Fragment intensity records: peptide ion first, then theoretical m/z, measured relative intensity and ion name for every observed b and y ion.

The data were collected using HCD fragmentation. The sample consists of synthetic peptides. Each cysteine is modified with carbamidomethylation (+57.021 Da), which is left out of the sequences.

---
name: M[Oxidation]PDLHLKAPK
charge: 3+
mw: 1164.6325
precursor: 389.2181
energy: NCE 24
moz: [147.113, 244.166, 245.095, 278.694, 305.636, 315.203, 347.224, 360.122, 403.766, 443.298, 461.279, 473.206, 509.806, 556.382, 610.265, 693.441, 806.525]
RelativeIntensity: [100, 190, 30, 110, 30, 170, 80, 40, 230, 130, 200, 40, 1000, 150, 40, 40, 30]
label: ["y1", "y2", "b2", "y5(2+)", "b5(2+)", "y3", "y6(2+)", "b3", "y7(2+)", "y4", "y8(2+)", "b4", "y9(2+)", "y5", "b5", "y6", "y7"]

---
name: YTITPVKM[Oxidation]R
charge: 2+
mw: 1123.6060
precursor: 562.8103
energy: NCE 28
moz: [175.119, 265.118, 322.154, 323.689, 374.213, 378.202, 430.755, 450.249, 479.250, 481.279, 549.318, 646.370, 747.418, 860.502, 961.550]
RelativeIntensity: [30, 370, 20, 190, 230, 60, 270, 40, 200, 280, 30, 1000, 510, 340, 60]
label: ["y1", "b2", "y2", "y5(2+)", "y6(2+)", "b3", "y7(2+)", "y3", "b4", "y8(2+)", "y4", "y5", "y6", "y7", "y8"]

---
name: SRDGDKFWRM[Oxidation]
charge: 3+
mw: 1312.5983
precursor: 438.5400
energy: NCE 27
moz: [166.053, 244.140, 322.154, 328.155, 330.159, 359.167, 392.202, 403.693, 416.189, 478.226, 496.733, 508.234, 531.216, 535.740, 574.783, 655.302, 659.311, 783.397, 806.379]
RelativeIntensity: [70, 50, 150, 200, 80, 220, 120, 320, 110, 120, 40, 850, 1000, 40, 80, 590, 540, 10, 20]
label: ["y1", "b2", "y2", "y4(2+)", "b6(2+)", "b3", "y5(2+)", "b7(2+)", "b4", "y7(2+)", "b8(2+)", "y3", "b5", "y8(2+)", "b9(2+)", "y4", "b6", "y5", "b7"]

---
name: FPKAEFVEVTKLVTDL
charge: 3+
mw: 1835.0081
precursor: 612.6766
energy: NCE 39
moz: [132.102, 245.128, 247.129, 360.689, 373.223, 444.261, 573.303, 688.424, 720.372, 789.472, 819.440, 888.540, 948.483, 1017.583, 1047.551, 1148.599]
RelativeIntensity: [970, 220, 670, 50, 240, 260, 620, 160, 1000, 190, 480, 60, 320, 60, 140, 70]
label: ["y1", "b2", "y2", "b6(2+)", "b3", "b4", "b5", "y6", "b6", "y7", "b7", "y8", "b8", "y9", "b9", "b10"]

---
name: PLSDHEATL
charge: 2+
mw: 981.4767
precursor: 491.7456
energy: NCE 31
moz: [132.102, 211.144, 233.150, 275.635, 298.176, 340.156, 375.674, 413.203, 426.198, 550.262, 570.288, 679.305, 685.315, 750.342, 772.347, 851.389, 885.431]
RelativeIntensity: [250, 280, 450, 240, 40, 1000, 710, 80, 150, 350, 100, 330, 40, 400, 340, 130, 290]
label: ["y1", "b2", "y2", "b5(2+)", "b3", "b6(2+)", "b7(2+)", "b4", "b8(2+)", "b5", "y5", "b6", "y6", "b7", "y7", "b8", "y8"]

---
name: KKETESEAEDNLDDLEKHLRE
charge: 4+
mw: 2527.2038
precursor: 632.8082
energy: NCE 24
moz: [129.102, 416.706, 452.225, 462.767, 516.746, 520.280, 542.597, 554.305, 566.276, 574.259, 577.794, 616.330, 631.281, 634.336, 638.301, 691.357, 748.871, 813.392, 832.405, 848.910, 903.442, 913.432]
RelativeIntensity: [71, 357, 357, 143, 428, 143, 71, 143, 286, 286, 428, 143, 143, 286, 71, 500, 1000, 714, 214, 643, 143, 71]
label: ["b2(2+)", "b7(2+)", "b8(2+)", "y7(2+)", "b9(2+)", "y8(2+)", "y13(3+)", "y4", "y14(3+)", "b10(2+)", "y9(2+)", "b5", "b11(2+)", "y10(2+)", "y16(3+)", "y11(2+)", "y12(2+)", "y13(2+)", "b7", "y14(2+)", "b8", "y15(2+)"]

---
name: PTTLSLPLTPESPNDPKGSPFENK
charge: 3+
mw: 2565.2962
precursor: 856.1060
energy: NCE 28
moz: [147.113, 199.108, 261.156, 300.155, 390.198, 413.239, 453.738, 500.271, 502.264, 537.267, 613.356, 634.320, 665.325, 708.841, 710.408, 721.352, 778.373, 821.889, 823.492, 872.413, 924.540, 928.955, 977.481, 1003.521, 1034.023, 1077.539, 1118.548, 1134.081, 1184.605, 1329.643, 1416.675, 1563.790, 1642.771, 1743.818]
RelativeIntensity: [32, 106, 106, 181, 21, 128, 11, 149, 223, 11, 149, 96, 64, 106, 21, 21, 96, 500, 11, 192, 21, 32, 1000, 542, 106, 85, 11, 21, 43, 85, 43, 11, 128, 11]
label: ["y1", "b2", "y2", "b3", "y3", "b4", "y8(2+)", "b5", "y9(2+)", "y4", "b6", "y5", "y12(2+)", "y13(2+)", "b7", "y6", "y7", "y15(2+)", "b8", "y16(2+)", "b9", "y17(2+)", "y18(2+)", "y9", "y19(2+)", "y20(2+)", "y10", "y21(2+)", "y22(2+)", "y12", "y13", "b15", "y15", "y16"]

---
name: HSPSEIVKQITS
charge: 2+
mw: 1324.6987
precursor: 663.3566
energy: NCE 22
moz: [207.098, 225.098, 320.182, 409.183, 448.240, 459.269, 503.769, 538.226, 551.311, 560.311, 576.335, 594.827, 610.835, 651.310, 675.404, 750.378, 788.488, 878.473, 1004.562, 1006.532, 1101.615, 1119.616, 1188.647]
RelativeIntensity: [50, 1000, 40, 10, 70, 20, 130, 50, 160, 540, 110, 110, 410, 110, 60, 240, 30, 90, 10, 30, 580, 20, 80]
label: ["y2", "b2", "y3", "b4", "y4", "y8(2+)", "b9(2+)", "b5", "y10(2+)", "b10(2+)", "y5", "y11(2+)", "b11(2+)", "b6", "y6", "b7", "y7", "b8", "y9", "b9", "y10", "b10", "y11"]

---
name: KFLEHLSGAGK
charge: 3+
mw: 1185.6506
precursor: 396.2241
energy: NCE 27
moz: [147.113, 204.134, 266.658, 275.171, 276.171, 328.182, 332.193, 335.188, 384.724, 389.255, 399.709, 419.225, 428.240, 456.251, 456.751, 492.269, 518.297, 520.780, 529.785, 532.309, 655.356, 669.368, 768.440, 798.410, 911.495]
RelativeIntensity: [140, 260, 40, 80, 40, 250, 240, 330, 30, 20, 170, 1000, 40, 410, 230, 50, 110, 130, 920, 490, 400, 230, 20, 270, 40]
label: ["y1", "y2", "y6(2+)", "y3", "b2", "b5(2+)", "y4", "y7(2+)", "b6(2+)", "b3", "y8(2+)", "y5", "b7(2+)", "y9(2+)", "b8(2+)", "b9(2+)", "b4", "b10(2+)", "y10(2+)", "y6", "b5", "y7", "b6", "y8", "y9"]

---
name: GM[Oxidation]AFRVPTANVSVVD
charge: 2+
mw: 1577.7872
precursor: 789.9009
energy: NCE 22
moz: [205.064, 233.113, 276.101, 332.182, 419.214, 518.282, 531.263, 579.271, 580.798, 624.314, 632.325, 673.848, 678.339, 723.382, 876.440, 901.463, 947.477, 1061.520, 1160.588, 1247.620, 1346.688]
RelativeIntensity: [41, 388, 41, 82, 143, 41, 224, 61, 714, 653, 41, 1000, 286, 877, 41, 122, 102, 82, 224, 102, 143]
label: ["b2", "y2", "b3", "y3", "y4", "y5", "b10(2+)", "b5", "b11(2+)", "b12(2+)", "y6", "b13(2+)", "b6", "b14(2+)", "b8", "y9", "b9", "b10", "b11", "b12", "b13"]

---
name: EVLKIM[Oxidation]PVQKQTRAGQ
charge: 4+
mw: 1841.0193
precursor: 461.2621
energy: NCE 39
moz: [147.076, 204.098, 229.118, 275.135, 394.722, 431.236, 458.250, 458.752, 508.286, 532.284, 556.812, 630.330, 655.879, 660.342, 686.872, 788.437, 916.496, 1015.564, 1112.617]
RelativeIntensity: [240, 70, 60, 30, 80, 160, 40, 110, 80, 840, 540, 110, 40, 1000, 70, 710, 510, 130, 440]
label: ["y1", "y2", "b2", "y3", "y7(2+)", "y4", "y12(3+)", "y8(2+)", "y9(2+)", "y5", "y10(2+)", "y11(2+)", "b11(2+)", "y6", "y12(2+)", "y7", "y8", "y9", "y10"]

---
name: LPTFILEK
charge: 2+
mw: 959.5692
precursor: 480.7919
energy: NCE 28
moz: [147.113, 211.144, 276.155, 312.192, 375.723, 389.239, 424.250, 459.260, 502.324, 572.344, 649.392, 750.440, 847.492]
RelativeIntensity: [60, 70, 30, 10, 10, 60, 1000, 40, 60, 30, 150, 350, 300]
label: ["y1", "b2", "y2", "b3", "y6(2+)", "y3", "y7(2+)", "b4", "y4", "b5", "y5", "y6", "y7"]

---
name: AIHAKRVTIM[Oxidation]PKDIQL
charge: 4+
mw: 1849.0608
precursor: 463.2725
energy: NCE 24
moz: [132.102, 185.128, 322.187, 379.890, 393.224, 439.272, 454.939, 487.273, 493.282, 495.814, 510.301, 530.976, 569.332, 573.663, 617.858, 681.906, 713.419, 739.419, 1137.656]
RelativeIntensity: [530, 30, 40, 60, 20, 10, 20, 60, 220, 90, 10, 1000, 260, 180, 20, 150, 10, 120, 10]
label: ["y1", "b2", "b3", "b10(3+)", "b4", "b8(2+)", "b12(3+)", "y8(2+)", "b13(3+)", "b9(2+)", "y13(3+)", "b14(3+)", "b10(2+)", "b15(3+)", "b11(2+)", "b12(2+)", "y6", "b13(2+)", "b10"]